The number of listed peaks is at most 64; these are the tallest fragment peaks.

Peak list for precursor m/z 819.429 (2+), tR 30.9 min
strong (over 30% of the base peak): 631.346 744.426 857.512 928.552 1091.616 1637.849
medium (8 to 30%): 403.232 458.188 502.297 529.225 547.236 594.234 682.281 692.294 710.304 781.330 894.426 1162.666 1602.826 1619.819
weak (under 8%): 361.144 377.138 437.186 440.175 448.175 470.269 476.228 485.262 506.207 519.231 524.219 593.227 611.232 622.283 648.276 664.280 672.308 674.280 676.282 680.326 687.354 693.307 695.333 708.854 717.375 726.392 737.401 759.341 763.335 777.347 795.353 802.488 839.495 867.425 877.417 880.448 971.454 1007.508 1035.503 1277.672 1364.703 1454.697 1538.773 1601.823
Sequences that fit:
1) VSSSDAYALIEVAGQK | 0.99
Molecular formula: C71H116N18O26; Calculated mass: 1636.8308 Da; Explained intensity: 72%; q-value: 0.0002; Measured neutral mass: 1636.843 Da
Annotated peaks: y4 = 403.232, b5-H2O = 458.188, y5 = 502.297, b6-H2O = 529.225, b6 = 547.236, y6 = 631.346, b7-H2O = 692.294, b7 = 710.304, y14-H2O++ = 717.375, y7 = 744.426, b8-H2O = 763.335, b8 = 781.330, y8-H2O = 839.495, y8 = 857.512, b9 = 894.426, y9 = 928.552, b10 = 1007.508, y10 = 1091.616, y11 = 1162.666, y12 = 1277.672, y13 = 1364.703, y15 = 1538.773, prec = 1637.849

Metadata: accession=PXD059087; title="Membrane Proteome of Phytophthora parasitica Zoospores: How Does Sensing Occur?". The analysed material came from Phytophthora nicotianae. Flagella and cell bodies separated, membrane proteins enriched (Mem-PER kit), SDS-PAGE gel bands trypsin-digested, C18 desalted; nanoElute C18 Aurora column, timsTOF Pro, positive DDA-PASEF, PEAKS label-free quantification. Conditions of this sample: material: zoospore flagella membrane fraction; time: zoospore stage; medium: V8 liquid medium, then 2% water agar for 7 days, zoospores released in water; extract: membrane-enriched (Mem-PER), SDS-PAGE gel band in-gel tryptic digest. Digestion enzyme: trypsin. The data come from timsTOF Pro.